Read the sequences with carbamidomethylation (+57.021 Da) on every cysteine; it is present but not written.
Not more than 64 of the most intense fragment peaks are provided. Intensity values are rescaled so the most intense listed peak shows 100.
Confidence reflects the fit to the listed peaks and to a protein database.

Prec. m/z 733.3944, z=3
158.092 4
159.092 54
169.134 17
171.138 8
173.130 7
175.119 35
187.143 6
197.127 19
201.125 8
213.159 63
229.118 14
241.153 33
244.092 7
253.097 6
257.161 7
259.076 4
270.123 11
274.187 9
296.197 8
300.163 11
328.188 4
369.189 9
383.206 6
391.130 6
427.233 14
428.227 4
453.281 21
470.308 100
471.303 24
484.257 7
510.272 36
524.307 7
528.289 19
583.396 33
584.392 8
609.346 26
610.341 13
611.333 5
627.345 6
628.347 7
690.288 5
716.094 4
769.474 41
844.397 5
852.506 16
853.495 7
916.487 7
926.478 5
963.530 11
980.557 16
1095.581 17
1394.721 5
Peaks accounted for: y4 (470.308), a2 (213.159), imm W (159.092), y6 (769.474), b4-H2O (510.272), y1 (175.119), b2 (241.153), y5 (583.396), b5-H2O (609.346), y4-NH3 (453.281), b4 (528.289), int PV (197.127), int PV-CO (169.134), y7-CH4SO (852.506), int LD (229.118), b3 (427.233), y2 (274.187), int PVV (296.197), int TV (201.125), y2-NH3 (257.161), int DQ (244.092), int TV-CO (173.130), b5 (627.345), int DQM(+15.99) (391.130), int VLD (328.188), y1-NH3 (158.092)
Best candidate: (+26.02)-TLWTVLDAIDQM(+15.99)WLPVVR (confidence 90%)
Mods: an acetaldehyde adduct on the N-terminus and oxidation on M12
Monoisotopic mass: 2197.1605 Da
Share of listed intensity explained: 74%
Bonds covered: 9 of 17
Taxon: Mus musculus
Observed mass: 2197.161 Da
Stretches of unproven order: T1-L2, L6-M12, P15-V16

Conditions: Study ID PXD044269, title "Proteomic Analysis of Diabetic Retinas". Sample origin: Mus musculus. The sample: strain: C57BL/6J; material: retina; extract: global proteome (no glycan enrichment). Enzyme used for proteolysis: trypsin. Spectra from LTQ Orbitrap Velos, fragmentation method HCD.